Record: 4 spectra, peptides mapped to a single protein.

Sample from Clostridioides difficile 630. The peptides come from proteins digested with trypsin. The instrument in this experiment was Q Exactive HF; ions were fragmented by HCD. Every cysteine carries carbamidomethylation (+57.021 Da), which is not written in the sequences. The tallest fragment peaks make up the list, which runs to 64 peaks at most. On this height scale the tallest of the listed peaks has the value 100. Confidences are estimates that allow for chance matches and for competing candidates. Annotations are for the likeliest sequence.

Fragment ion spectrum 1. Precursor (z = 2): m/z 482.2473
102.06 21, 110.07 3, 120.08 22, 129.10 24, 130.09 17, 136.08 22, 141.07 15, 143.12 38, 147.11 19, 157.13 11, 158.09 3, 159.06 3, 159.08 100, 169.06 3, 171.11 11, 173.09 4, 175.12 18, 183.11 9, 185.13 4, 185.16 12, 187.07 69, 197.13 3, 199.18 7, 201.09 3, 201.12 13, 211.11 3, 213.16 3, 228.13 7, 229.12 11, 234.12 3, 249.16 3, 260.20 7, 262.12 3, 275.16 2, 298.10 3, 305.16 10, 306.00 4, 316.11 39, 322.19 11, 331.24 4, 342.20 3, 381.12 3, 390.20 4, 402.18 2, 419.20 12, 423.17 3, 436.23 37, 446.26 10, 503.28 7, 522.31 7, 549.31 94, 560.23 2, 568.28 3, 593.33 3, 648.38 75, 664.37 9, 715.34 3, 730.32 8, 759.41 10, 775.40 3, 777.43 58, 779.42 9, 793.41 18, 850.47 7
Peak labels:
102.06 imm(E)
120.08 imm(F)
158.09 y1-NH3
159.08 a2
169.06 b2-H2O
173.09 internal AE-CO
175.12 y1
185.16 internal VI-CO
187.07 b2
201.09 internal AE
201.12 internal EV-CO
211.11 internal EV-H2O
213.16 internal VI
228.13 internal IN
229.12 internal EV
234.12 internal NF-CO
262.12 internal NF
275.16 y4++
298.10 b3-H2O
305.16 y2-NH3
316.11 b3
322.19 y2
342.20 internal EVI
419.20 y3-NH3
436.23 y3
549.31 y4
648.38 y5
759.41 y6-H2O
777.43 y6
Proposed peptide: DAEVINFR (near certain, 99%)

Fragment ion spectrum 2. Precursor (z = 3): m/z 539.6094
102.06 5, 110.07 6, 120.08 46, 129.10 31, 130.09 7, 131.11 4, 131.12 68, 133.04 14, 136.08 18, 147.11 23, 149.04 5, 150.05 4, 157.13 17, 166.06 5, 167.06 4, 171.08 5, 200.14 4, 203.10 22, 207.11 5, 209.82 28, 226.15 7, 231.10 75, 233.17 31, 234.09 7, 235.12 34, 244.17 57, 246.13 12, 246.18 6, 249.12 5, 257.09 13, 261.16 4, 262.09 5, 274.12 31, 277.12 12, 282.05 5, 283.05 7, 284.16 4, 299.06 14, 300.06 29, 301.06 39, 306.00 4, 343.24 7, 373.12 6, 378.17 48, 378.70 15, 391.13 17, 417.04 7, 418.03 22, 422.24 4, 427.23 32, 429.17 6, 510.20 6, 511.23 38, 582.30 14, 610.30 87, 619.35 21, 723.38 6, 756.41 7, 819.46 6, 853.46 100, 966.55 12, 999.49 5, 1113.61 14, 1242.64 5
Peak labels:
102.06 imm(E)
110.07 imm(H)
120.08 imm(F)
129.10 y1-H2O
130.09 y1-NH3
133.04 imm(C(cam))
147.11 y1
226.15 y2-H2O
244.17 y2
246.13 a2
274.12 b2
343.24 y3
373.12 internal CTE-H2O
378.17 internal TEF
378.70 y6++
391.13 internal CTE
427.23 y7++
511.23 internal PHFE
610.30 internal PHFEV
619.35 y5
756.41 y6
853.46 y7
966.55 y8
1113.61 y9
1242.64 y10
Proposed peptide: LCTEFIPHFEVPK (near certain, 99%)

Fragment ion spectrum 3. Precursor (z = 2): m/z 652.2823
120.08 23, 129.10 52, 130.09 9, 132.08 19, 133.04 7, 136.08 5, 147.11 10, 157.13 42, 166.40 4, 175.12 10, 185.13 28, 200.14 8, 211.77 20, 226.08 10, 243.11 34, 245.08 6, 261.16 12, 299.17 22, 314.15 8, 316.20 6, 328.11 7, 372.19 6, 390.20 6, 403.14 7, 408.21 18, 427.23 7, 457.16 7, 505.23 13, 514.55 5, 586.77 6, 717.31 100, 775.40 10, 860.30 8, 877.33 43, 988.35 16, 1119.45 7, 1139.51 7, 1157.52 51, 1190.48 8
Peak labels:
129.10 y1-H2O
130.09 y1-NH3
133.04 imm(C(cam))
147.11 y1
157.13 a2
185.13 b2
243.11 internal NQ
245.08 internal DE
261.16 y2
299.17 b3
314.15 internal ANQ
328.11 internal PDD
372.19 y3-H2O
390.20 y3
403.14 internal NQC
427.23 b4
457.16 internal PDDE
505.23 y4
717.31 y6
860.30 y7-NH3
1119.45 y9
1190.48 y10
Proposed peptide: LANQCPDDENK (near certain, 99%)

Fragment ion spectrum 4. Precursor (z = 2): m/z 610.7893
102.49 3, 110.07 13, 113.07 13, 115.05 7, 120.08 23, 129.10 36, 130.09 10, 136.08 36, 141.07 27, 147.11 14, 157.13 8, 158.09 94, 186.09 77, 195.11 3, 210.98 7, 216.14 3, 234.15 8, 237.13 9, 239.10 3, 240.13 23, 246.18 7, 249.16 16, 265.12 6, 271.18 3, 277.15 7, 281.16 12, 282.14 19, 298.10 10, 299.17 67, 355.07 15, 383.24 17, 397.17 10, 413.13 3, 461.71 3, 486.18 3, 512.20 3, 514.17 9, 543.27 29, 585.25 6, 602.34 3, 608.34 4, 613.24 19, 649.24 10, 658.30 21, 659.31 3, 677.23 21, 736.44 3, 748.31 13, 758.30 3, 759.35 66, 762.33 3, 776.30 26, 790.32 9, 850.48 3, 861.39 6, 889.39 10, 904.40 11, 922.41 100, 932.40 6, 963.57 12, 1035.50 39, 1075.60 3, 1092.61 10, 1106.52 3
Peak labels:
110.07 imm(H)
129.10 y1-H2O
130.09 y1-NH3
136.08 imm(Y)
147.11 y1
158.09 a2
186.09 b2
237.13 internal HV
246.18 y2
249.16 internal LY-CO
265.12 internal YT
271.18 a3
277.15 internal LY
281.16 b3-H2O
282.14 b3-NH3
298.10 internal CH
299.17 b3
383.24 y3
397.17 internal CHV
413.13 internal DCH
461.71 y7++
512.20 internal DCHV
514.17 internal TDCH
543.27 y4
658.30 y5
759.35 y6
904.40 y7-H2O
922.41 y7
1035.50 y8
1106.52 y9
Proposed peptide: NALYTDCHVK (near certain, 99%)

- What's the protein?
  DNA helicase (CD630_31490, Q184Y6).

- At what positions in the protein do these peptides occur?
  DAEVINFR (103-110), NALYTDCHVK (118-127), LANQCPDDENK (183-193), LCTEFIPHFEVPK (327-339).

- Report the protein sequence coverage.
  They account for 42 of the protein's 1175 residues (4%).